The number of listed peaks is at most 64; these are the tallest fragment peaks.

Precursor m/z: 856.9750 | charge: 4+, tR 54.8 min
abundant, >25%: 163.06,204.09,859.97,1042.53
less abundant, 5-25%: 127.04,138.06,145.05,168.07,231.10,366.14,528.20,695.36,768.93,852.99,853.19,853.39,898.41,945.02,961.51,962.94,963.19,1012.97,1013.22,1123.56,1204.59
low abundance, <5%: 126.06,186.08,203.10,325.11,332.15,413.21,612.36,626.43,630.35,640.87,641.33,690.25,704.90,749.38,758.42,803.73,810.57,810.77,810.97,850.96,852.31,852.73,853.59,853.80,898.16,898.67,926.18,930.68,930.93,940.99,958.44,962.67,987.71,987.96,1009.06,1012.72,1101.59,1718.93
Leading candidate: KILAAQAQLSAQGGAQPSVEAPAPPRPTATQLTR
Confidence: tentative
Neutral mass: 3423.871 Da
Peak assignments: 945.02 -> y18++; 630.35 -> y18+++; 1009.06 -> y19++; 1101.59 -> y22++; 612.36 -> b12++; 640.87 -> b13++; 704.90 -> b15++; 768.93 -> b16++; 852.73 -> precursor-NH3++++

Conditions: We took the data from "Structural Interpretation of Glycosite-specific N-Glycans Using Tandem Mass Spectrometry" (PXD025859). Peptides were produced with trypsin as the protease. Fragmentation: HCD; instrument: Orbitrap Fusion Lumos.